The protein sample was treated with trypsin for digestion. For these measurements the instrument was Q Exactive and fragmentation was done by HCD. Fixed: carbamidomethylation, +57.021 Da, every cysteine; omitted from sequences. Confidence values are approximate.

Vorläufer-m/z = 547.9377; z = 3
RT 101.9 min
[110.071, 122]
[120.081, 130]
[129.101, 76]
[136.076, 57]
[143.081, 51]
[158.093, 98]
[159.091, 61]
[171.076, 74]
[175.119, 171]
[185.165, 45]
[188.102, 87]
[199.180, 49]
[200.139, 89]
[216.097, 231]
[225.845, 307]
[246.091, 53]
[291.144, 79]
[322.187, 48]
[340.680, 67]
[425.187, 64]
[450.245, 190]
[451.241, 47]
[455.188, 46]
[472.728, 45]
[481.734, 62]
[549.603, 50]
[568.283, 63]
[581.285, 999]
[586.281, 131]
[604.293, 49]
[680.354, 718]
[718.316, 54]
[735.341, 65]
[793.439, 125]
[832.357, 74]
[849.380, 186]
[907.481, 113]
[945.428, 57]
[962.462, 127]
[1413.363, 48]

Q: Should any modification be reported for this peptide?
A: No modification to report.

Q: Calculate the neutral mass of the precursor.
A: With 1.00728 as the proton mass, (m/z − 1.00728) × 3 = 1640.791 Da.

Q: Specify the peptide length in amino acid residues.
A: Number of residues: 14.

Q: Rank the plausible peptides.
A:
- NTTSSLMNLVMQFR (confident, 99%)

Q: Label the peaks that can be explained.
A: 175.119 -> y1 +R; 322.187 -> y2 +F; 450.245 -> y3 +Q; 581.285 -> y4 +M; 291.144 -> y4++; 680.354 -> y5 +V; 340.680 -> y5++; 793.439 -> y6 +L; 907.481 -> y7 +N; 216.097 -> b2 +NT; 604.293 -> b6; 849.380 -> b8 +MN; 962.462 -> b9 +L; 158.093 -> y1-NH3; 586.281 -> b6-H2O; 832.357 -> b8-NH3; 945.428 -> b9-NH3; 188.102 -> a2; 246.091 -> MN internal; 120.081 -> immonium F

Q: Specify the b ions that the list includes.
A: b2, b6, b8 and b9.